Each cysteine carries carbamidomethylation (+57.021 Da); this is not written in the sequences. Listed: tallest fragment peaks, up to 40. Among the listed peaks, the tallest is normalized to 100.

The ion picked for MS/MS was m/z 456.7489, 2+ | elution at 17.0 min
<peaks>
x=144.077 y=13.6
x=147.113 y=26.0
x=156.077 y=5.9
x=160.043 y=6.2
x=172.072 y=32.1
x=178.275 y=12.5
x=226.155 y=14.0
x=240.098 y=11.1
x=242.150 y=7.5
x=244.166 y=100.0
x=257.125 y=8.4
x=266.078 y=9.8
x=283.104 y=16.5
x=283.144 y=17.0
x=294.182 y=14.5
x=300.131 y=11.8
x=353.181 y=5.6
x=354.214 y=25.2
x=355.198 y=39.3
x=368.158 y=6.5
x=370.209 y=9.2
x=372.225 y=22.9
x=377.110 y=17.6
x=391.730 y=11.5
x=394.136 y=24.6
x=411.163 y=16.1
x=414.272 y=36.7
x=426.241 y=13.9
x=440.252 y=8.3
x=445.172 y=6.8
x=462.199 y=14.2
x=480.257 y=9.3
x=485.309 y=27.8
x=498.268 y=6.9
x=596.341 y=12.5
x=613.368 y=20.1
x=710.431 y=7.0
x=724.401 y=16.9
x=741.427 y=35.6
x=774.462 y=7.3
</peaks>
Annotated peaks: {"147.113": "y1 +K", "244.166": "y2 +P", "372.225": "y3 +Q", "485.309": "y4 +I", "613.368": "y5 +Q", "741.427": "y6 +Q", "172.072": "b1 +(carb)-Q", "300.131": "b2 +Q", "226.155": "y2-H2O", "354.214": "y3-H2O", "355.198": "y3-NH3", "596.341": "y5-NH3", "724.401": "y6-NH3", "283.104": "b2-NH3", "411.163": "b3-NH3", "144.077": "a1", "242.150": "int. QI", "257.125": "int. QQ", "370.209": "int. QQI", "498.268": "int. QQIQ"}
Hits: {"(carb)-QQQIQPK": 0.65, "(carb)-QQQLQPK": 0.20, "another sequence or form": 0.15}
Neutral mass: 911.483 Da

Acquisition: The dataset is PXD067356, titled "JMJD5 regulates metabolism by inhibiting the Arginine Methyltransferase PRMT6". The study covers Homo sapiens and Mus musculus. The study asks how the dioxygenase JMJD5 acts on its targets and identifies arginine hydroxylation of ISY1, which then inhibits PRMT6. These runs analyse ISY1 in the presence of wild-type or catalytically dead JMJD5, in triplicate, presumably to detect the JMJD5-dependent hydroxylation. Experimental condition: genotype: JMJD5 wild type. Protein digestion was performed with trypsin. Acquisition: HCD on Orbitrap Fusion Lumos.